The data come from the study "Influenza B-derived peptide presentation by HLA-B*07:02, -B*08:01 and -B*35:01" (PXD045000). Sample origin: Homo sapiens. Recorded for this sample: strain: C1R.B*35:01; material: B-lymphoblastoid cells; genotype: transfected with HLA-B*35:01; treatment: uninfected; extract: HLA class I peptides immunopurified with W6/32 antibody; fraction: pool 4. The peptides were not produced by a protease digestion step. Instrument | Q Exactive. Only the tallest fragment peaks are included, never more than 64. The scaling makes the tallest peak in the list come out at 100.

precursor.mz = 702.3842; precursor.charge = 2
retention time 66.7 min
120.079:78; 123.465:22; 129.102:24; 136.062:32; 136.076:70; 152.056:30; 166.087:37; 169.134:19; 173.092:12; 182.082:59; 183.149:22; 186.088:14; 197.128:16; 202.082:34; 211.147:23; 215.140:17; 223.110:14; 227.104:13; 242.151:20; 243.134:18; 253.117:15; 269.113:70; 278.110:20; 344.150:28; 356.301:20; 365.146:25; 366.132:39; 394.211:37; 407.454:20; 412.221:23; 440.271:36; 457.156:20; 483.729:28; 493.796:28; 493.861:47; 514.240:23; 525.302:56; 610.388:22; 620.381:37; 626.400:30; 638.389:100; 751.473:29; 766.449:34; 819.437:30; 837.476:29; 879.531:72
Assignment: IPGGTVLLQAANSY (99%)
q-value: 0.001 | Protein match: C-Maf-inducing protein (CMIP, Q8IY22) | Organism: Homo sapiens
What each peak is:
| m/z | ion |
|---|---|
| 136.076 | imm Y |
| 182.082 | y1 |
| 183.149 | a2 |
| 186.088 | internal AN |
| 202.082 | internal NS |
| 211.147 | b2 |
| 242.151 | internal LQ |
| 269.113 | y2 |
| 365.146 | y3-18 |
| 366.132 | y3-17 |
| 412.221 | internal PGGTV |
| 525.302 | b6 |
| 620.381 | b7-18 |
| 638.389 | b7 |
| 751.473 | b8 |
| 879.531 | b9 |